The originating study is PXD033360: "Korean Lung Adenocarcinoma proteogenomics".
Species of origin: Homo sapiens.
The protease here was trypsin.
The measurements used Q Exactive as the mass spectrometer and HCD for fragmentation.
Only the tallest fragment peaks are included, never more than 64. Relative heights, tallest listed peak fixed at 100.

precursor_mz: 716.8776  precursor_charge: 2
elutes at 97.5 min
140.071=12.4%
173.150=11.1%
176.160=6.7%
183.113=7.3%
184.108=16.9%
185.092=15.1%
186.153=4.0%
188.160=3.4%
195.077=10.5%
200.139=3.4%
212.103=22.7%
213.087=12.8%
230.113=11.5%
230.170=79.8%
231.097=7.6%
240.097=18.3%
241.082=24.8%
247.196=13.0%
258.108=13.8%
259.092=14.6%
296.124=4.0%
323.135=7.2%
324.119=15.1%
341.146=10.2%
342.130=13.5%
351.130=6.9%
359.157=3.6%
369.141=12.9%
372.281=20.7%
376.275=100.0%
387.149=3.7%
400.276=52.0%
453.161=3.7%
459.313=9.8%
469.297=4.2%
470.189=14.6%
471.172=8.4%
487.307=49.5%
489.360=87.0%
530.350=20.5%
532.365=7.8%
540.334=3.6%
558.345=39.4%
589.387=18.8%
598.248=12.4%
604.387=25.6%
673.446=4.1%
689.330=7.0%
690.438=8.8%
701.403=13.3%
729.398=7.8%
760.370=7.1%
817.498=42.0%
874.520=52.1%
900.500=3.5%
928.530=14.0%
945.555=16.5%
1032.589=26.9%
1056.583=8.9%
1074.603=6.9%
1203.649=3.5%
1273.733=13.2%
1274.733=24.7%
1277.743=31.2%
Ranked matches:
* QTEEQVNDLK[+229.1629] - 99%
Modifications: a TMT 6/10/11-plex tag on K10 | Molecular formula: C57[13C]4H102N15[15N]O23 | Mass error: -0.1 ppm | Explained intensity: 45% | Bond coverage: 7 of 9 | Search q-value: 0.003 | Protein match: Nucleoprotein TPR (TPR, P12270) | Protein positions: 943-952 | Order taken from the database: Q1-T2, V6-N7
Annotated peaks:
140.071=12.4% (unassigned)
173.150=11.1% (unassigned)
176.160=6.7% (unassigned)
183.113=7.3% (unassigned)
184.108=16.9% (unassigned)
185.092=15.1% (unassigned)
186.153=4.0% (unassigned)
188.160=3.4% (unassigned)
195.077=10.5% (unassigned)
200.139=3.4% (unassigned)
212.103=22.7% (b2-H2O)
213.087=12.8% (b2-NH3)
230.113=11.5% (b2)
230.170=79.8% (whole tag)
231.097=7.6% (unassigned)
240.097=18.3% (unassigned)
241.082=24.8% (unassigned)
247.196=13.0% (unassigned)
258.108=13.8% (unassigned)
259.092=14.6% (unassigned)
296.124=4.0% (unassigned)
323.135=7.2% (unassigned)
324.119=15.1% (unassigned)
341.146=10.2% (b3-H2O)
342.130=13.5% (b3-NH3)
351.130=6.9% (unassigned)
359.157=3.6% (b3)
369.141=12.9% (int EEQ-H2O)
372.281=20.7% (unassigned)
376.275=100.0% (y1)
387.149=3.7% (int EEQ)
400.276=52.0% (unassigned)
453.161=3.7% (unassigned)
459.313=9.8% (unassigned)
469.297=4.2% (unassigned)
470.189=14.6% (b4-H2O)
471.172=8.4% (b4-NH3)
487.307=49.5% (unassigned)
489.360=87.0% (y2)
530.350=20.5% (unassigned)
532.365=7.8% (unassigned)
540.334=3.6% (unassigned)
558.345=39.4% (unassigned)
589.387=18.8% (unassigned)
598.248=12.4% (b5-H2O)
604.387=25.6% (y3)
673.446=4.1% (unassigned)
689.330=7.0% (unassigned)
690.438=8.8% (unassigned)
701.403=13.3% (y4-NH3)
729.398=7.8% (unassigned)
760.370=7.1% (unassigned)
817.498=42.0% (y5)
874.520=52.1% (unassigned)
900.500=3.5% (unassigned)
928.530=14.0% (y6-NH3)
945.555=16.5% (y6)
1032.589=26.9% (unassigned)
1056.583=8.9% (y7-H2O)
1074.603=6.9% (y7)
1203.649=3.5% (y8)
1273.733=13.2% (unassigned)
1274.733=24.7% (unassigned)
1277.743=31.2% (unassigned)